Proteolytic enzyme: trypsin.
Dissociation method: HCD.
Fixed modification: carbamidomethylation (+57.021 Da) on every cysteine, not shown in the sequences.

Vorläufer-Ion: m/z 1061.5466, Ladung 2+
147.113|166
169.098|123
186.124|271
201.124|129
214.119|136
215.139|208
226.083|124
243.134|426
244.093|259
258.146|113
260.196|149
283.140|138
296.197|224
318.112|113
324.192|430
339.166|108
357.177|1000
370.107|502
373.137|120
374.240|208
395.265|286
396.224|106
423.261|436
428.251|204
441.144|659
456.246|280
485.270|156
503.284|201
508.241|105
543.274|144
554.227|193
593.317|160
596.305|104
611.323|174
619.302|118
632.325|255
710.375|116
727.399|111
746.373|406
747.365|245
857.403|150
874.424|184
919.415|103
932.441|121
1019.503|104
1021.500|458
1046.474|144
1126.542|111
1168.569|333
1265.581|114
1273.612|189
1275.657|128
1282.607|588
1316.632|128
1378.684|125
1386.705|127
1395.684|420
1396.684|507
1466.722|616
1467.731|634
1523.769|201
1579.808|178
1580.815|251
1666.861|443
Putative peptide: LENVSLALNFFQNEENIK, 99%
Theoretical neutral mass: 2121.0742 Da
Backbone bonds with an ion: 16 of 17
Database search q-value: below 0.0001
Order not shown by the fragments: L1-E2
Annotation:
mz,ion
147.113,y1
186.124,int NV-CO
201.124,int SL
214.119,int NV
215.139,a2
226.083,int EN-H2O
243.134,b2
244.093,int EN
260.196,y2
339.166,b3-H2O
357.177,b3
373.137,int NEE
374.240,y3
428.251,a4
456.246,b4
485.270,y4-H2O
503.284,y4
543.274,b5
632.325,y5
710.375,b7-NH3
727.399,b7
746.373,y6
857.403,y7-NH3
874.424,y7
1021.500,y8
1168.569,y9
1265.581,y10-NH3
1282.607,y10
1378.684,y11-NH3
1395.684,y11
1396.684,y11 M+1
1466.722,y12
1467.731,y12 M+1
1579.808,y13
1580.815,y13 M+1
1666.861,y14